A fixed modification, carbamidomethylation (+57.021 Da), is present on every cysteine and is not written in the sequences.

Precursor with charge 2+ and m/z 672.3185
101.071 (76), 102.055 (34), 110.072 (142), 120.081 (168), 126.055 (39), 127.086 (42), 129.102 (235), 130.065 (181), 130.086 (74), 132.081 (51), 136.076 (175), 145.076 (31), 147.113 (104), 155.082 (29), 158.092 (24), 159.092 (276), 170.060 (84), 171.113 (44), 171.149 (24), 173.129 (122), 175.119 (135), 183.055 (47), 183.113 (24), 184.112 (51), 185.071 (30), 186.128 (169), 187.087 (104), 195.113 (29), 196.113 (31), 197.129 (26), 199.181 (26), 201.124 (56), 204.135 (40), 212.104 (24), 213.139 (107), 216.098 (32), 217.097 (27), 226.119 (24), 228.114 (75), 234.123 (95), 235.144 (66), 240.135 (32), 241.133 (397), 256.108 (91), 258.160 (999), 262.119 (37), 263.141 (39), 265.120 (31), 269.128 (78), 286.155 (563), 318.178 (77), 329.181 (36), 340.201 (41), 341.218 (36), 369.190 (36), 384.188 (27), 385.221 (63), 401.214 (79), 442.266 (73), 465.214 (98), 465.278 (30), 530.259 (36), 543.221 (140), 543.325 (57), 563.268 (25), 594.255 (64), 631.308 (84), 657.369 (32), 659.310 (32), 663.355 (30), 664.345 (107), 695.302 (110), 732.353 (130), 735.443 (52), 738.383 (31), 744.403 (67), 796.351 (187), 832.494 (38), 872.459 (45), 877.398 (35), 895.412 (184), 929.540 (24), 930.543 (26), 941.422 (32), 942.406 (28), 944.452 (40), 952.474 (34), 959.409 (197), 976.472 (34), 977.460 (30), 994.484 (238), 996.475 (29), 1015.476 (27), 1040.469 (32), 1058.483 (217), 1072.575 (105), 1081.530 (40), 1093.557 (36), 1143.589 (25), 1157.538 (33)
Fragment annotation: 147.113: y1 +K, 204.135: y2 +G, 318.178: y3 +N, 465.214: y4 +M(ox), 594.255: y5 +E, 695.302: y6 +T, 796.351: y7 +T, 959.409: y8 +Y, 1058.483: y9 +V, 1157.538: y10 +V, 286.155: b2 +WV, 385.221: b3 +V, 129.102: y1-H2O, 130.086: y1-NH3, 401.214: y4-CH4SO, 530.259: y5-CH4SO, 631.308: y6-CH4SO, 732.353: y7-CH4SO, 895.412: y8-CH4SO, 994.484: y9-CH4SO, 1040.469: y9-H2O, 1093.557: y10-CH4SO, 258.160: a2, 102.055: immonium E, 136.076: immonium Y, 159.092: immonium W
Proposed sequence: WVVYTTEM(ox)NGK (prob. 0.99)
Elemental formula: C60H90N14O19S
Calculated monoisotopic mass: 1342.6227 Da
Precursor mass error: -0.2 ppm
Cleavages seen: 10 of 10
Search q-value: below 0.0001
Source protein: NADH dehydrogenase [ubiquinone] 1 alpha subcomplex subunit 12 (NDUFA12, Q9UI09)
Observed mass: 1342.622 Da
Order taken from the database: none

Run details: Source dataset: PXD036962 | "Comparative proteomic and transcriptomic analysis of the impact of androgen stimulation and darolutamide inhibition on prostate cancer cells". Sample from Homo sapiens. The sample: strain: VCaP; material: prostate cancer cell line. The protease used was trypsin. Which instrument and fragmentation? Q Exactive Plus and HCD.